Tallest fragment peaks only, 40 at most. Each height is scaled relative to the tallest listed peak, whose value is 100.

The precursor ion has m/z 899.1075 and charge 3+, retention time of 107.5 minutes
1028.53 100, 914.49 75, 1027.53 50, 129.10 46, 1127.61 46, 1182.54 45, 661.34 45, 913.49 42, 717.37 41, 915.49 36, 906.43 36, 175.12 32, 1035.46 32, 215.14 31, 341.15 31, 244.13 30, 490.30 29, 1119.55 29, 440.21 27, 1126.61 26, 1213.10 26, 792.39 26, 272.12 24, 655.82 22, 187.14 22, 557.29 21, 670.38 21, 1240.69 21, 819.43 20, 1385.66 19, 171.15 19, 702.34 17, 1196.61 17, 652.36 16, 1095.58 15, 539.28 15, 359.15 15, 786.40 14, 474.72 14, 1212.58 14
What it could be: {"DGVSVAKEIELEDKFENMGAQMVR": "99%"}
Modifications: none
Formula: C114H187N31O40S2
Precursor mass error: +0.5 ppm
Explained intensity: 45%
Backbone bonds with an ion: 12 of 23
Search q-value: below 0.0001
Observed mass: 2694.301 Da
Order not shown by the fragments: D1-V3, A6-E8, I9-E10, L11-D13, G19-V23
Peak assignments:
175.12: y1
661.34: y6
792.39: y7
906.43: y8
1035.46: y9
1182.54: y10
655.82: y11²⁺
1119.55: y19²⁺
1212.58: y21²⁺
272.12: b3
359.15: b4
786.40: b8
1028.53: b10
1385.66: b13
341.15: b4-H2O
440.21: b5-H2O
244.13: a3
Likely co-fragmented peptide: TLVDGALVNPVPVSVC[Carbamidomethyl]R (2+), giving b2 215.14, b6 557.29, b7 670.38, y6 717.37, y8 913.49, y9 1027.53, y10 1126.61

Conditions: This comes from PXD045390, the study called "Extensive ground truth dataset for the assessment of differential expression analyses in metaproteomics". The sample was digested using trypsin. Measured on Orbitrap Exploris 480 (HCD).